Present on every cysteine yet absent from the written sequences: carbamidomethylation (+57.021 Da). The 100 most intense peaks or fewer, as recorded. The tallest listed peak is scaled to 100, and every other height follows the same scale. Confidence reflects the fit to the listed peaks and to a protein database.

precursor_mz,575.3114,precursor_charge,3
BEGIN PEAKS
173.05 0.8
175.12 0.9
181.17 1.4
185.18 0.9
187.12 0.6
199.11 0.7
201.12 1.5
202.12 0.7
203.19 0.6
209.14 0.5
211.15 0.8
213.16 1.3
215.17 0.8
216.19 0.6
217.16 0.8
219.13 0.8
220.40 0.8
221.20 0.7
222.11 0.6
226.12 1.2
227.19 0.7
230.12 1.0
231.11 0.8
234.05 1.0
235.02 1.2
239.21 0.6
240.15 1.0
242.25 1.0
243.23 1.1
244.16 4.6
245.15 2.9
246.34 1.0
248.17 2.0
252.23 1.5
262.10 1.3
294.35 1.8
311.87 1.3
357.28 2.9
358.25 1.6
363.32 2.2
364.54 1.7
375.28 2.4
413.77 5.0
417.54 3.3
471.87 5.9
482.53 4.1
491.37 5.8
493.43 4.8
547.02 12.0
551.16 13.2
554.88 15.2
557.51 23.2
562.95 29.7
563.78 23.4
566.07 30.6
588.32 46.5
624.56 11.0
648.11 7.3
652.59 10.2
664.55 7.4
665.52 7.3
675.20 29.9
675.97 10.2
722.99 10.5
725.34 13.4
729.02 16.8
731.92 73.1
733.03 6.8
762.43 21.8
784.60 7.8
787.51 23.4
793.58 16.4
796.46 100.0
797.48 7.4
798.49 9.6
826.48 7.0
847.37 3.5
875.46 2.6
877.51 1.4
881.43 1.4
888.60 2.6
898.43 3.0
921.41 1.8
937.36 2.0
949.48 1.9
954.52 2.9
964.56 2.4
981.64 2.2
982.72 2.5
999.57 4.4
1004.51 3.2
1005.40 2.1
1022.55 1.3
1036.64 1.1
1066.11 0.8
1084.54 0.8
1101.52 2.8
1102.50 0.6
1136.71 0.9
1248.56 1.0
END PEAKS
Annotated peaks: y4 = 588.32, y5 +H = 725.34, y5^2+ = 363.32, y6 +T = 826.48, y6^2+ = 413.77, y7 +Q = 954.52, y8 +F = 1101.52, y8^2+ = 551.16, y9^2+ +F = 624.56, y10^2+ +T = 675.20, y11^2+ +I = 731.92, y12^2+ +E = 796.46, b3 +K[Label:2H(4)]EI = 375.28, b7 = 898.43, b8 +T = 999.57, y11-H2O^2+ = 722.99, y12-H2O^2+ = 787.51, b2-H2O = 244.16, b3-H2O = 357.28, y8 13C = 1102.50
Best hit: K[Label:2H(4)]EITFFQTHPYFR[Label:13C(6)], 99%
Modified residues: a SILAC label on K1 and a heavy SILAC label on R13
Elemental formula: C77[13C]6H112[2H]4N20O20
Bonds covered: 9 of 12
Taxon: Homo sapiens
Neutral mass: 1722.912 Da

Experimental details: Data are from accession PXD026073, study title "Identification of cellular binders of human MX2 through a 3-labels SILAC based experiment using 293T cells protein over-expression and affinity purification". Biological source: Homo sapiens. Experimental condition: strain: 293T; material: cell lysate; extract: streptavidin affinity purification. Digestion: trypsin. Spectra were acquired on LTQ Orbitrap Velos. Fragment masses are of low resolution, good to about 0.5 m/z.